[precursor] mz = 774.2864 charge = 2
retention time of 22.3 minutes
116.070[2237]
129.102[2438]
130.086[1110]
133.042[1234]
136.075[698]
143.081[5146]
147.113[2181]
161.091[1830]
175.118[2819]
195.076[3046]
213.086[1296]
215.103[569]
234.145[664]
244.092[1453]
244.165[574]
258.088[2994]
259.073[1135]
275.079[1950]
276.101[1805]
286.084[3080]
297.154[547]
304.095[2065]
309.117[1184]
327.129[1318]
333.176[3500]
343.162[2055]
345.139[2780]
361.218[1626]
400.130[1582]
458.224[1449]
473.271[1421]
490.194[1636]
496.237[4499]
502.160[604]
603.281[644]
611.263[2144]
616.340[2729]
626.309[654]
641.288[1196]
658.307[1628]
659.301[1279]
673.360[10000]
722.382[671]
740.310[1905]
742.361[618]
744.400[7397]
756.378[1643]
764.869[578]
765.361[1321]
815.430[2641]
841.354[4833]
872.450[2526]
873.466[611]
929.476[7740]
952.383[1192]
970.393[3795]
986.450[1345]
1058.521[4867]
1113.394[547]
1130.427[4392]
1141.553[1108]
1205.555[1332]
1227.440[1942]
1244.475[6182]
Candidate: [Acetyl]-TC[Carbamidomethyl]NC[Carbamidomethyl]ETEDYGEK
P(correct): 0.99
Molecular formula: C60H90N16O28S2
Error: +2.0 ppm
Matched intensity: 37%
Cleavages seen: 9 of 11
Protein: Heterogeneous nuclear ribonucleoprotein U (HNRNPU, Q00839)
Position in protein: 388-399
Taxon: Homo sapiens
Precursor neutral mass: 1546.558 Da
Assignments:
y(10) 1244.475
y(7) 841.354
y(4) 496.237
y(9) 1130.427
y(8) 970.393
y(3) 333.176
b(2)-H2O 286.084
y(1)-H2O 129.102
a(1) 116.070
y(1) 147.113
y(5) 611.263
b(2) 304.095
y(10)-NH3 1227.440
y(6) 740.310
a(2) 276.101
b(3)-H2O 400.130
imm(C(cam)) 133.042
y(8)-H2O 952.383
y(1)-NH3 130.086
imm(Y) 136.075
y(9)-NH3 1113.394
Likely co-fragmented peptide: VDQM[Oxidation]EGGAAGPSASVR [z=2] - y(1) 175.118, b(2) 215.103, b(3) 343.162, y(3) 361.218, b(4) 490.194, y(6) 616.340, y(7) 673.360, y(8) 744.400, y(9) 815.430, y(10) 872.450, y(11) 929.476, y(12) 1058.521, y(13) 1205.555

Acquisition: In terms of species, the sample is from Homo sapiens. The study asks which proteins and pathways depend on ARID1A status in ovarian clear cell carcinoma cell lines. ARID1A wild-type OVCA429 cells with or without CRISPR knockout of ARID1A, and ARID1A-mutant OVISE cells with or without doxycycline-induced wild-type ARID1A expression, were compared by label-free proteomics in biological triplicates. Sample details: material: cultured cells; medium: RPMI 1640 with 10% fetal calf serum. The protease here was trypsin. Fragmentation: HCD.